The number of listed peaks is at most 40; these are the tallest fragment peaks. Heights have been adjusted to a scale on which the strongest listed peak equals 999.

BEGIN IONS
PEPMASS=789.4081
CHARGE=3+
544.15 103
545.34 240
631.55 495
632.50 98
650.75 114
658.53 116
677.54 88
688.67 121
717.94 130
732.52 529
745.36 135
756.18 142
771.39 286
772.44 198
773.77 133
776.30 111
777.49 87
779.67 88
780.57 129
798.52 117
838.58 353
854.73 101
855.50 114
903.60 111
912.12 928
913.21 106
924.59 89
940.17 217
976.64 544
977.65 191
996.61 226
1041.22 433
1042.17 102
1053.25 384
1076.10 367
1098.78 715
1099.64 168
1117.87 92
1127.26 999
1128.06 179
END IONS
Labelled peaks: y5 = 545.34, y6 = 658.53, y7 = 771.39, y11++ = 650.75, y12++ = 732.52, y14++ = 838.58, y15++ = 912.12, y16++ = 976.64, y17++ = 1041.22, y18++ = 1098.78, y19++ = 1127.26, b5 = 544.15, b13++ = 798.52, b16++ = 940.17, b17++ = 996.61, b18++ = 1053.25, b19+++ = 745.36
Putative peptide: LGDEEFVIYRDEEILGILKD - 99%
PTMs: none
Formula: C107H168N24O36
Calculated mass: 2365.2053 Da
Share of listed intensity explained: 65%
Bonds covered: 15 of 19
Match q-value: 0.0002
Neutral mass: 2365.202 Da
Order taken from the database: V7-I8, R10-E13

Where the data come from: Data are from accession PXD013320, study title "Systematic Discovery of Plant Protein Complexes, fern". Species of origin: Ceratopteris richardii. Recorded for this sample: run type: fraction series; material: frond extract; extract: native extract, size exclusion chromatography. The peptides result from digestion with trypsin. Mass spectrometer: Orbitrap Fusion. Low-resolution MS/MS; allow 0.5 m/z on fragment masses.